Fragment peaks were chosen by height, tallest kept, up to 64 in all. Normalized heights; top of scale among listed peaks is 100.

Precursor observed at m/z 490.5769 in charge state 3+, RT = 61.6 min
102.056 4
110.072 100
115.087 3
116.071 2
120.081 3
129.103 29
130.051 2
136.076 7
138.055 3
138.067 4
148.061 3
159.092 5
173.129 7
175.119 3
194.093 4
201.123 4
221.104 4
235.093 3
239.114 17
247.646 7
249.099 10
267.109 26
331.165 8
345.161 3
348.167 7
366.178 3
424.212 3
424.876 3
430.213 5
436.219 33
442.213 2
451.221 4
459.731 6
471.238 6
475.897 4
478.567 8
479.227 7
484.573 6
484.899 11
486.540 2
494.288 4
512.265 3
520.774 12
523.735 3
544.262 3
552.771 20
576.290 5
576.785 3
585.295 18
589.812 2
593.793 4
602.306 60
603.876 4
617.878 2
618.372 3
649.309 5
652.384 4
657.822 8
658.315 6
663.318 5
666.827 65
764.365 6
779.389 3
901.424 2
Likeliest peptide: HEVWHTGERRY
P(correct): 0.99
Chemical formula: C65H92N22O18; Theoretical neutral mass: 1468.6960 Da; Intensity explained: 64%; From protein: Zinc finger and BTB domain-containing protein 4 (ZBTB4, Q9P1Z0); Species: Homo sapiens; Precursor neutral mass: 1468.709 Da; Order not fixed by the main ion series: T6-E8, R9-Y11
Peak labels: 102.056 (imm(E)); 110.072 (imm(H)); 136.076 (imm(Y)); 159.092 (imm(W)); 239.114 (a2+); 247.646 (y3++); 249.099 (b2-H2O+); 267.109 (b2+); 345.161 (b5++); 348.167 (b3-H2O+); 366.178 (b3+); 451.221 (y7-NH3++); 459.731 (y7++); 484.573 (prec-H2O+++); 484.899 (prec-NH3+++); 494.288 (y3+); 544.262 (y8-NH3++); 552.771 (y8++); 593.793 (y9-NH3++); 602.306 (y9++); 657.822 (y10-H2O++); 658.315 (y10-NH3++); 663.318 (y5-NH3+); 666.827 (y10++); 764.365 (y6-NH3+); 901.424 (y7-NH3+)

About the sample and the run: The sample was taken from Homo sapiens. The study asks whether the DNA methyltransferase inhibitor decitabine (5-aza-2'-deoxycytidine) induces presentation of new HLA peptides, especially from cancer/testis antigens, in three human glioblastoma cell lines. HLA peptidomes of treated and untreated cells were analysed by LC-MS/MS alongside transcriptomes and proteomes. Sample conditions: material: glioblastoma cell line cells. Fragmentation was carried out by HCD.